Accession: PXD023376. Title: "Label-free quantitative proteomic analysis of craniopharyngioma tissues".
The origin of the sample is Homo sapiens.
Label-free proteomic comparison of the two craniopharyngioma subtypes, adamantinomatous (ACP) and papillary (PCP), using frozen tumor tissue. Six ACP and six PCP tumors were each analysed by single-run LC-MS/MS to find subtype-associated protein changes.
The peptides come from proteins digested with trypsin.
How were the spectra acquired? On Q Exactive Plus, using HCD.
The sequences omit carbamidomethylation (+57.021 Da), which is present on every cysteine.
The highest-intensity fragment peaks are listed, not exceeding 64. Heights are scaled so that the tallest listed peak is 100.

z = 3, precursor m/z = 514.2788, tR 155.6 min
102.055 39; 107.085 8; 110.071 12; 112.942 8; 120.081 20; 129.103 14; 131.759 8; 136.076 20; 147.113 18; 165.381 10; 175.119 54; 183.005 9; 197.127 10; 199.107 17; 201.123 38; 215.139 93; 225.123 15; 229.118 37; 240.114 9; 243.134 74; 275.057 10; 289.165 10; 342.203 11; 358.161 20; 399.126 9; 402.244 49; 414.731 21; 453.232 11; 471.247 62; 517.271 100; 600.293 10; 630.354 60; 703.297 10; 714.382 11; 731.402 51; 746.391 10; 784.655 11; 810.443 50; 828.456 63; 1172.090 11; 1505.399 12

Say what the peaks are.
102.06 imm(E); 175.12 y1; 199.11 internal-PT; 201.12 internal-LD-CO; 215.14 a2; 225.12 b2-H2O; 229.12 internal-LD; 243.13 b2; 289.17 y2; 342.20 internal-LDI; 358.16 internal-ELD; 402.24 y3; 414.73 y7^2+; 453.23 b4-H2O; 471.25 b4; 517.27 y4; 630.35 y5; 714.38 y12^2+; 731.40 y6; 810.44 y7-H2O; 828.46 y7

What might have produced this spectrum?
* IELDIEPTIDLNR: 99%

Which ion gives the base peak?
m/z 517.271 = y4; the last 4 residues (DLNR), charge 1+.